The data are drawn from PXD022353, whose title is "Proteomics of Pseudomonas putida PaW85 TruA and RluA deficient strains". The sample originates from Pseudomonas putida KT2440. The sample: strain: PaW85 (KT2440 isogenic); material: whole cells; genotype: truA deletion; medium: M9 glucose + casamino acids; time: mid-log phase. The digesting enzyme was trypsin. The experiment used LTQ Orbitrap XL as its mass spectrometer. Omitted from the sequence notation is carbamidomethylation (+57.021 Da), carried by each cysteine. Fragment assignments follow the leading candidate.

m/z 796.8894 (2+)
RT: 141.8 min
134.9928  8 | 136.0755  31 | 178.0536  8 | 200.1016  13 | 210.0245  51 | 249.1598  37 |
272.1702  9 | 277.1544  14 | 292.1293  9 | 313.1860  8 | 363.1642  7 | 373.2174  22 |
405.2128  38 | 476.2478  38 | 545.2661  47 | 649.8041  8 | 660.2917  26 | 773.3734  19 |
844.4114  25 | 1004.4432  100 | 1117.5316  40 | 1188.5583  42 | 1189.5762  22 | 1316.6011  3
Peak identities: {"y2": 272.1702, "y3": 373.2174, "y5": 545.2661, "y6": 660.2917, "y7": 773.3734, "y8": 844.4114, "y9": 1004.4432, "y10": 1117.5316, "y11": 1188.5583, "b2": 277.1544, "b3": 405.2128, "b4": 476.2478, "y12-H2O++": 649.8041, "a2": 249.1598, "internal QA": 200.1016, "internal YQ": 292.1293, "internal QAI": 313.1860, "internal YQA": 363.1642, "immonium Y": 136.0755}
Ranking:
- LYQAICALDGDTPR - 0.75
- LYQALCALDGDTPR - 0.25
Mass alone cannot separate the I and L versions.
Precursor neutral mass: 1591.764 Da